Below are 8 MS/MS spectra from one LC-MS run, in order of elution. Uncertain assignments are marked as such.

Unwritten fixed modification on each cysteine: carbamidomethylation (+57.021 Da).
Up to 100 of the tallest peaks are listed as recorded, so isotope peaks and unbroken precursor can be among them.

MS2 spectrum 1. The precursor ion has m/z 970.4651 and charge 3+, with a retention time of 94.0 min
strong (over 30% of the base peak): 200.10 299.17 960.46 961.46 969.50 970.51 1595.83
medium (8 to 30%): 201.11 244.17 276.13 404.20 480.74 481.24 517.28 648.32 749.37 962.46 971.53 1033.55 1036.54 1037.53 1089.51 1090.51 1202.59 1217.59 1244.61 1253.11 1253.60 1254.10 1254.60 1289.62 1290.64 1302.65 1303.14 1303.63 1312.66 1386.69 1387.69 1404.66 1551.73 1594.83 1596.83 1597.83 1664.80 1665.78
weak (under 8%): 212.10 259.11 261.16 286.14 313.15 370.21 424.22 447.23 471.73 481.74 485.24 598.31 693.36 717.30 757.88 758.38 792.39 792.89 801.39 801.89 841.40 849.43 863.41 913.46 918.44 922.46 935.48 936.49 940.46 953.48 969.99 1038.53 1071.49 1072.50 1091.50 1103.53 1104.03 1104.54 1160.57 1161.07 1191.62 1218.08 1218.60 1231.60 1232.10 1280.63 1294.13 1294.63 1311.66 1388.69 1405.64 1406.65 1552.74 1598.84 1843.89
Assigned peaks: none
Peptide: unassigned

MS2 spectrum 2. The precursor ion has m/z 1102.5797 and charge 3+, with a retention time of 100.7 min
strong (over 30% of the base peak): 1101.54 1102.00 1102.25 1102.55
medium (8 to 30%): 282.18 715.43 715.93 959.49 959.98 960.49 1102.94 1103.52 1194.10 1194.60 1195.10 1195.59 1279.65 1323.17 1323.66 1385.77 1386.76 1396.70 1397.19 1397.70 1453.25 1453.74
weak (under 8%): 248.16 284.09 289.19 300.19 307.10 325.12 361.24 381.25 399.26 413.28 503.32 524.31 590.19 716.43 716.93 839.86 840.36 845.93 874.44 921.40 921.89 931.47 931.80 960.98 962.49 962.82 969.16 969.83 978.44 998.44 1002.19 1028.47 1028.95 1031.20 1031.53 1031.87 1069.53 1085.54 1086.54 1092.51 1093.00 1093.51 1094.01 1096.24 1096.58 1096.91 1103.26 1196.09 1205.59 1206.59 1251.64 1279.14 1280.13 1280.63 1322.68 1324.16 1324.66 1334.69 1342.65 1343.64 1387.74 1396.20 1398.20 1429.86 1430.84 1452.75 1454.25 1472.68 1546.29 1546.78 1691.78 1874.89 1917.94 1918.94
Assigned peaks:
282.18	b3-H2O
289.19	y3
300.19	b3
381.25	b4-H2O
399.26	b4
413.28	int. LSVL
503.32	y5
845.93	y14 2+
959.98	y16 2+
960.49	y16 2+ isotope
960.98	y16 2+ 2nd isotope
1031.20	y27 3+
1031.53	y27 3+ isotope
1031.87	y27 3+ 2nd isotope
1096.24	parent-NH3 3+
1096.58	parent-NH3 3+ isotope
1096.91	parent-NH3 3+ 2nd isotope
1194.60	y20 2+
1195.10	y20 2+ isotope
1251.64	y11-NH3
1279.65	y22 2+
1280.13	b22 2+
1280.63	b22 2+ isotope
1323.17	y23 2+
1323.66	y23 2+ isotope
1324.16	y23 2+ 2nd isotope
1324.66	y23 2+ 3rd isotope
1385.77	b13
1386.76	b13 isotope
1396.70	y24 2+
1397.19	y24 2+ isotope
1397.70	y24 2+ 2nd isotope
1398.20	y24 2+ 3rd isotope
1546.29	y27 2+
1546.78	y27 2+ isotope
Peptide: VLSVLFSGLPEKDPMRHEVYCTQ(deam)LTIAAK as its M+2 isotope
Est. probability: 85%
Runners-up: VLSVLFSGLPEKDPMRHEVYCTQLTIAAK as its M+3 isotope 5%
A deamidated peptide is hard to tell from a heavier isotope of the unmodified one.
Calculated monoisotopic mass: 3302.7043 Da

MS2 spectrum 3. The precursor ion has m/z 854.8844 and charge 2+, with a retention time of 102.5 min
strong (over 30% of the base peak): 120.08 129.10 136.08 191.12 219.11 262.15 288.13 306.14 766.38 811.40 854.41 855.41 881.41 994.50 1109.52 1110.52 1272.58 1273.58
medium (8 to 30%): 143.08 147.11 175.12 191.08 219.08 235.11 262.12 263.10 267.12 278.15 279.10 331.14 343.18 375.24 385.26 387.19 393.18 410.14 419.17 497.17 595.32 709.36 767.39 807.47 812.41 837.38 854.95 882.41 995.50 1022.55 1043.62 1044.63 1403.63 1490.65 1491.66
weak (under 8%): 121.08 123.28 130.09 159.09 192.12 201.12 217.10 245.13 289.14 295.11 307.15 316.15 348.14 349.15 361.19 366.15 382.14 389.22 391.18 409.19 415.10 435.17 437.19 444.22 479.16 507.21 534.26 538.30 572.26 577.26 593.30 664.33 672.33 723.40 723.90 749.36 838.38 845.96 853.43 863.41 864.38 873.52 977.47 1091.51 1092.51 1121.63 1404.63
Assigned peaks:
120.08	Imm-F
121.08	Imm-F isotope
136.08	Imm-Y
175.12	y1
191.08	int. SM-CO
191.12	a2
192.12	a2 isotope
201.12	int. IS
217.10	int. FS-H2O
219.08	int. SM
219.11	b2
235.11	int. FS
245.13	y2-NH3
262.15	y2
267.12	int. MY-CO
278.15	a3
279.10	int. YD
288.13	b3-H2O
289.14	b3-H2O isotope
295.11	int. MY
306.14	b3
307.15	b3 isotope
348.14	int. FSM-H2O
366.15	int. FSM
375.24	y3
382.14	int. SMY
409.19	a4
410.14	int. MYD
419.17	b4-H2O
437.19	b4
497.17	int. SMYD
507.21	int. YDLD
538.30	y4
595.32	y5
709.36	y6
749.36	y7-NH3
766.38	y7
767.39	y7 isotope
864.38	y8-NH3
881.41	y8
882.41	y8 isotope
977.47	y9-NH3
994.50	y9
995.50	y9 isotope
1091.51	y10-H2O
1109.52	y10
1110.52	y10 isotope
1272.58	y11
1273.58	y11 isotope
1403.63	y12
1404.63	y12 isotope
1490.65	y13
1491.66	y13 isotope
Peptide: AFSMYDLDGNGYISR
Est. probability: 99%
Calculated monoisotopic mass: 1707.7563 Da

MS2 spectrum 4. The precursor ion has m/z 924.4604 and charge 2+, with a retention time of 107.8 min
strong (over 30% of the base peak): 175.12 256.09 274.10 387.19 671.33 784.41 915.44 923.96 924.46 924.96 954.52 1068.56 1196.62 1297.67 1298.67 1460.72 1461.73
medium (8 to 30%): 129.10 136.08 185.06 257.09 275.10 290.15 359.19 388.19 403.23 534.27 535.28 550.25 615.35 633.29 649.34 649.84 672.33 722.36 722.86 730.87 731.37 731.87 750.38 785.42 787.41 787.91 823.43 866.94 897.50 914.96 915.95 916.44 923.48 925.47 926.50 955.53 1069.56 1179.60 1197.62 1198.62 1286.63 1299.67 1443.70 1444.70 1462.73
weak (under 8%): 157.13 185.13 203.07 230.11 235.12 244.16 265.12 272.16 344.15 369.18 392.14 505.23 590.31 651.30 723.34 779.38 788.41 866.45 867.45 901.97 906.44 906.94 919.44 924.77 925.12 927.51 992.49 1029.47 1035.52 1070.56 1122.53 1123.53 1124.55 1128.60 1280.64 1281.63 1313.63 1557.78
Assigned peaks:
136.08	Imm-Y
157.13	int. AL-CO
175.12	y1
185.06	b2-H2O
185.13	int. AL
203.07	b2
230.11	int. TQ
256.09	b3-H2O
257.09	b3-H2O isotope
265.12	int. YT
272.16	int. SAL
274.10	b3
275.10	b3 isotope
290.15	y2
359.19	a4
369.18	b4-H2O
387.19	b4
388.19	b4 isotope
403.23	y3
534.27	y4
535.28	y4 isotope
550.25	b5
590.31	y10-NH3 2+
633.29	b6-H2O
649.34	y11 2+
649.84	y11 2+ isotope
651.30	b6
671.33	y5
672.33	y5 isotope
722.36	y12-NH3 2+
722.86	y12-NH3 2+ isotope
730.87	y12 2+
731.37	y12 2+ isotope
731.87	y12 2+ 2nd isotope
784.41	y6
785.42	y6 isotope
787.41	y13 2+
787.91	y13 2+ isotope
788.41	y13 2+ 2nd isotope
866.45	y15 2+
866.94	y15 2+ isotope
867.45	y15 2+ 2nd isotope
897.50	y7
914.96	parent-H2O 2+
915.44	parent-NH3 2+
915.95	parent-NH3 2+ isotope
916.44	parent-NH3 2+ 2nd isotope
923.96	parent 2+
924.46	parent 2+ isotope
924.96	parent 2+ 2nd isotope
954.52	y8
955.53	y8 isotope
1068.56	y9
1069.56	y9 isotope
1070.56	y9 2nd isotope
1179.60	y10-NH3
1196.62	y10
1197.62	y10 isotope
1198.62	y10 2nd isotope
1280.64	y11-NH3
1297.67	y11
1298.67	y11 isotope
1299.67	y11 2nd isotope
1443.70	y12-NH3
1444.70	y12-NH3 isotope
1460.72	y12
1461.73	y12 isotope
1462.73	y12 2nd isotope
1557.78	b14
Peptide: DSALYTQNGILHMLDR as its M+1 isotope
Est. probability: 99%
Calculated monoisotopic mass: 1845.9043 Da

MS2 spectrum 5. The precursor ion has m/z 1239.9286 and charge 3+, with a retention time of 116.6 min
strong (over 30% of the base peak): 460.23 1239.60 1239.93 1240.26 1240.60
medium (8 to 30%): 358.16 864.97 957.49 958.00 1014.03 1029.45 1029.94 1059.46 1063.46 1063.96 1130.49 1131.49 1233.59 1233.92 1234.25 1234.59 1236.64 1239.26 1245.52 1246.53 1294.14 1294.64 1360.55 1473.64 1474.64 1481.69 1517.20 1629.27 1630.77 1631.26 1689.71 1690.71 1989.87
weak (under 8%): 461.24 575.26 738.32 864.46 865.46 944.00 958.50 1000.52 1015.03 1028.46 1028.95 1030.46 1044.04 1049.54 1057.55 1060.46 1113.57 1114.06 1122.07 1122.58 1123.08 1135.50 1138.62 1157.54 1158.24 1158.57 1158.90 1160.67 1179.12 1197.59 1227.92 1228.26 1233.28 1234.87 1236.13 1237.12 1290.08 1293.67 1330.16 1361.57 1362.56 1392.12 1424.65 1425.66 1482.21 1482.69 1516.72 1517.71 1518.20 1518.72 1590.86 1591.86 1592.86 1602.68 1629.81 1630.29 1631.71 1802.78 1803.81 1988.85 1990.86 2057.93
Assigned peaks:
358.16	b3
460.23	y4
461.24	y4 isotope
575.26	y5
738.32	y6
864.46	b15 2+
864.97	b15 2+ isotope
865.46	b15 2+ 2nd isotope
957.49	b17 2+
958.00	b17 2+ isotope
958.50	b17 2+ 2nd isotope
1014.03	b18 2+
1057.55	b19 2+
1059.46	y9
1060.46	y9 isotope
1063.46	y19 2+
1063.96	y19 2+ isotope
1122.07	b20 2+
1130.49	y10
1131.49	y10 isotope
1138.62	b10
1233.59	parent-NH3 3+
1233.92	parent-NH3 3+ isotope
1234.25	parent-NH3 3+ 2nd isotope
1234.59	parent-NH3 3+ 3rd isotope
1236.13	b22 2+
1236.64	b22 2+ isotope
1239.26	parent 3+
1239.60	parent 3+ isotope
1239.93	parent 3+ 2nd isotope
1240.26	parent 3+ 3rd isotope
1245.52	y11
1360.55	y12
1424.65	y25 2+
1473.64	y13
1474.64	y13 isotope
1516.72	y27 2+
1590.86	b14
1591.86	b14 isotope
1592.86	b14 2nd isotope
1602.68	y14
1689.71	y15
1690.71	y15 isotope
1802.78	y16
1988.85	y18
1989.87	y18 isotope
1990.86	y18 2nd isotope
Peptide: EDLVNLALNRPNQLHGELSELDDAGTYYDMGPR as its M+2 isotope
Est. probability: 90%
Calculated monoisotopic mass: 3714.7584 Da

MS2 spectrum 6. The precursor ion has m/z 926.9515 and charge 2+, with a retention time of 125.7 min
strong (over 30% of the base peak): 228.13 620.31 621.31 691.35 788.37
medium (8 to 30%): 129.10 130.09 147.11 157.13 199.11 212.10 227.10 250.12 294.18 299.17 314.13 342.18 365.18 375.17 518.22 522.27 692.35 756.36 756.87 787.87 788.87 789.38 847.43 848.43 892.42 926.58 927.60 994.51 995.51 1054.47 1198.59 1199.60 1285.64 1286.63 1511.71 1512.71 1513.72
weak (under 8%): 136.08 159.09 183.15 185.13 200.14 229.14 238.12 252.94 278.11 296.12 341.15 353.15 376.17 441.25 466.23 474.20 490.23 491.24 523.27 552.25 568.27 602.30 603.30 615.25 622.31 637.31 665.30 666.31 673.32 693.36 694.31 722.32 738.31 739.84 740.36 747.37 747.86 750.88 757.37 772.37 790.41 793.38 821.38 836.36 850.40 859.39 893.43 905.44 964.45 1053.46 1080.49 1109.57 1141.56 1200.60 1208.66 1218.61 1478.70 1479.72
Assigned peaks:
129.10	y1-H2O
130.09	y1-NH3
147.11	y1
199.11	int. PE-CO
200.14	a2
212.10	int. NP
227.10	int. PE
228.13	b2
229.14	b2 isotope
296.12	int. PES-H2O
314.13	int. PES
341.15	int. NPE
342.18	b3
365.18	y3
466.23	y4
518.22	int. PESGF
568.27	b5
602.30	y6-H2O
603.30	y6-H2O isotope
620.31	y6
621.31	y6 isotope
622.31	y6 2nd isotope
691.35	y7
692.35	y7 isotope
693.36	y7 2nd isotope
694.31	b7-H2O
747.37	y15-H2O 2+
747.86	y15-NH3 2+
756.36	y15 2+
756.87	y15 2+ isotope
757.37	y15 2+ 2nd isotope
790.41	y8
847.43	y9
848.43	y9 isotope
859.39	b8
994.51	y10
995.51	y10 isotope
1141.56	y11
1198.59	y12
1199.60	y12 isotope
1200.60	y12 2nd isotope
1285.64	y13
1286.63	y13 isotope
1511.71	y15
1512.71	y15 isotope
1513.72	y15 2nd isotope
Peptide: (carb)-AINPESGFFGVAPGTSMK
Est. probability: 85%
Runners-up: anything else 15%
Calculated monoisotopic mass: 1851.8825 Da

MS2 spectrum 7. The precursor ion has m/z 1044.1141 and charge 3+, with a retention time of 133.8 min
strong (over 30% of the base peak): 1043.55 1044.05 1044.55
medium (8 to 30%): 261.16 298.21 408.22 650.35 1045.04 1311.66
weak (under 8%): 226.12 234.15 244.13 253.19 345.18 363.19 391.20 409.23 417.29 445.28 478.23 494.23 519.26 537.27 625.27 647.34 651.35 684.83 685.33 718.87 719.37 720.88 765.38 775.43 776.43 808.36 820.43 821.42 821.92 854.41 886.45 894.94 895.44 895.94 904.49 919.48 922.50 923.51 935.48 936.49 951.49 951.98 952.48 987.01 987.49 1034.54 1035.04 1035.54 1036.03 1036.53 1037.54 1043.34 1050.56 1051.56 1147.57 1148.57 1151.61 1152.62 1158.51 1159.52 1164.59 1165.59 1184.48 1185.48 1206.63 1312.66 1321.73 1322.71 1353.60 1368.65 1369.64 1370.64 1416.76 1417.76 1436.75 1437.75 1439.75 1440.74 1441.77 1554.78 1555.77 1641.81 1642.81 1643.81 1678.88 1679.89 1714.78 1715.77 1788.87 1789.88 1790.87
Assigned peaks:
234.15	y2
345.18	y3-H2O
363.19	y3
494.23	y4
625.27	y5
1184.48	y10
1185.48	y10 isotope
Peptide: WCQGINNLQDVWETAEGECNVMMESK as its M+2 isotope
Est. probability: 50%
Runners-up: anything else 50%

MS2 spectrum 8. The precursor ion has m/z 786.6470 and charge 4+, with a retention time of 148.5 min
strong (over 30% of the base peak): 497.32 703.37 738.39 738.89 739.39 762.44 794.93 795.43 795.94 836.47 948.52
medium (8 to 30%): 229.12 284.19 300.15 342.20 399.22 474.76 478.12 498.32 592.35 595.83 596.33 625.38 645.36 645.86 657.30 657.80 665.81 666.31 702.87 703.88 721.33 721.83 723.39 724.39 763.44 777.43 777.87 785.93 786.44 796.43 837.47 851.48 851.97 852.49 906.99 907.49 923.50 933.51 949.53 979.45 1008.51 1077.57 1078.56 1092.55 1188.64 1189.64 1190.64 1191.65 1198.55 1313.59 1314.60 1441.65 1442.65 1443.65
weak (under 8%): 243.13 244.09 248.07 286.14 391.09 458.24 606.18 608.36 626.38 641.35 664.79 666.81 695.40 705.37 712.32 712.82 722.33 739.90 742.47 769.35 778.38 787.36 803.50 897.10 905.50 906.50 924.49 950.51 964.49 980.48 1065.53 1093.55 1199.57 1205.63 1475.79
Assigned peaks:
229.12	b2
243.13	int. LE
244.09	int. DQ
248.07	int. SC
286.14	int. ADV
300.15	int. LAD
342.20	b3
391.09	int. CDD
399.22	int. LADV
474.76	y7 2+
478.12	int. SCDD
497.32	y4
498.32	y4 isotope
592.35	b5
595.83	y9 2+
596.33	y9 2+ isotope
608.36	y5-NH3
625.38	y5
626.38	y5 isotope
645.36	y10 2+
645.86	y10 2+ isotope
657.30	b11 2+
657.80	b11 2+ isotope
702.87	y11 2+
703.37	y11 2+ isotope
703.88	y11 2+ 2nd isotope
705.37	b6-H2O
712.32	b12-H2O 2+
712.82	b12-NH3 2+
721.33	b12 2+
721.83	b12 2+ isotope
722.33	b12 2+ 2nd isotope
723.39	b6
724.39	b6 isotope
738.39	y12 2+
738.89	y12 2+ isotope
739.39	y12 2+ 2nd isotope
739.90	y12 2+ 3rd isotope
762.44	y6
763.44	y6 isotope
769.35	b13-NH3 2+
777.87	b13 2+
778.38	b13 2+ isotope
794.93	y13 2+
795.43	y13 2+ isotope
795.94	y13 2+ 2nd isotope
796.43	y13 2+ 3rd isotope
836.47	b7
837.47	b7 isotope
851.48	y14 2+
851.97	y14 2+ isotope
905.50	b8-H2O
906.50	b8-H2O isotope
906.99	y15-NH3 2+
907.49	y15-NH3 2+ isotope
923.50	b8
948.52	y7
949.53	y7 isotope
1065.53	b9-H2O
1077.57	y8
1078.56	y8 isotope
1190.64	y9
1191.65	y9 isotope
1198.55	b10
1313.59	b11
1314.60	b11 isotope
1441.65	b12
1442.65	b12 isotope
1443.65	b12 2nd isotope
1475.79	y12
Peptide: IDILHMLSCDDQLLADVLEWHQPPKR as its M+1 isotope
Est. probability: 98%
Calculated monoisotopic mass: 3141.5740 Da

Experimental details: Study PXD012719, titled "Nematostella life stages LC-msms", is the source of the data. The sample was obtained from Nematostella vectensis. The protease here was trypsin. MS instrument: Q Exactive | fragmentation: HCD.